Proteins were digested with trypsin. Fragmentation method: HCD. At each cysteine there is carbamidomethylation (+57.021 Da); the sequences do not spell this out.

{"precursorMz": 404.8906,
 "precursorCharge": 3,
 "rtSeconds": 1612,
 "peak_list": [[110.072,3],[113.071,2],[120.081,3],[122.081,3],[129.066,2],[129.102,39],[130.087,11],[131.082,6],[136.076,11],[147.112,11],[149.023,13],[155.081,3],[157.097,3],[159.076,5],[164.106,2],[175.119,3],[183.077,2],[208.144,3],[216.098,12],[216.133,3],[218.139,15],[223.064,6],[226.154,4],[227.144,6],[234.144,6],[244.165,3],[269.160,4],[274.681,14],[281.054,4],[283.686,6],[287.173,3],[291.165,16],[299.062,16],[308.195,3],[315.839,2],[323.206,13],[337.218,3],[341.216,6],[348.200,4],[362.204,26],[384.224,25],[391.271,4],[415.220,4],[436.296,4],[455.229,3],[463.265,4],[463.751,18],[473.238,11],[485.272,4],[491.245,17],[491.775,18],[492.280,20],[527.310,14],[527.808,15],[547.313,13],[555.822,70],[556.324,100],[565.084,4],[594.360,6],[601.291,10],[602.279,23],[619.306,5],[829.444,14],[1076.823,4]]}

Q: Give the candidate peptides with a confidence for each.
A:
1. GTKPPLQEAGSK (confidence 99%)

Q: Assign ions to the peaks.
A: 147.112 -> y1, 234.144 -> y2, 291.165 -> y3, 362.204 -> y4, 491.245 -> y5, 619.306 -> y6, 829.444 -> y8, 415.220 -> y8^2+, 463.751 -> y9^2+, 159.076 -> b2, 287.173 -> b3, 384.224 -> b4, 594.360 -> b6, 129.102 -> y1-18, 130.087 -> y1-17, 216.133 -> y2-18, 473.238 -> y5-18, 601.291 -> y6-18, 602.279 -> y6-17, 269.160 -> b3-18, 463.265 -> b5-18, 131.082 -> a2, 216.098 -> internal AGS, 308.195 -> internal PPL, 323.206 -> internal KPP